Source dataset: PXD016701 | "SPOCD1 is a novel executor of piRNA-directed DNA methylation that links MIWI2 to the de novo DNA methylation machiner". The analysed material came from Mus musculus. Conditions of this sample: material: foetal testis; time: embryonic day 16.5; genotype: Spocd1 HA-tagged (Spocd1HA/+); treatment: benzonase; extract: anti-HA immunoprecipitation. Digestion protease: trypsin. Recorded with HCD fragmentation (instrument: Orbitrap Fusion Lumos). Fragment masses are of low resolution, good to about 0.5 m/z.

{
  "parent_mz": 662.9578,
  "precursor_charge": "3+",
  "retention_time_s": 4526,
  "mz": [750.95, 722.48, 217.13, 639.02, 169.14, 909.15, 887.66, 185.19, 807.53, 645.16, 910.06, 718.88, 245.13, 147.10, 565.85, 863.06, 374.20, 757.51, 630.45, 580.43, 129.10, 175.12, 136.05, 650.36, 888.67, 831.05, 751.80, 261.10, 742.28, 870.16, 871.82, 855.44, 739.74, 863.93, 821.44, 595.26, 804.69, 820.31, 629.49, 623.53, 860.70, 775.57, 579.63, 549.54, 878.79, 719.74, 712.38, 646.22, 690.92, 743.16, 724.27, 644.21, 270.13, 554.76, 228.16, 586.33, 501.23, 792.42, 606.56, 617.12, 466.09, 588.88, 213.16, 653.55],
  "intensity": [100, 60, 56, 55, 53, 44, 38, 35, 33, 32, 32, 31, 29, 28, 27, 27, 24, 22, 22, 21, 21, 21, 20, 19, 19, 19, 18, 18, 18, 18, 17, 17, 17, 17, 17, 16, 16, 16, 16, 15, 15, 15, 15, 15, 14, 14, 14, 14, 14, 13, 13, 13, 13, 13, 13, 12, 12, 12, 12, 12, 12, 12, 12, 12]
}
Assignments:
imm. Y: 136.05
y1: 175.12
a2: 217.13
b2: 245.13
b3: 374.20
y3: 466.09
y4: 595.26
y11++: 722.48
y5: 724.27
y12++: 750.95
y13++: 807.53
y6: 855.44
y14++: 871.82
Peptide call: LMEIGPDDM(+15.99)NMEEYKR, probability 80% / LMEIGPDDMNM(+15.99)EEYKR, probability 20%
Same sequence; the site is what is uncertain.
Protein: Ubiquitin carboxyl-terminal hydrolase 28 (Usp28, Q5I043); Location: 846-861; Organism: Mus musculus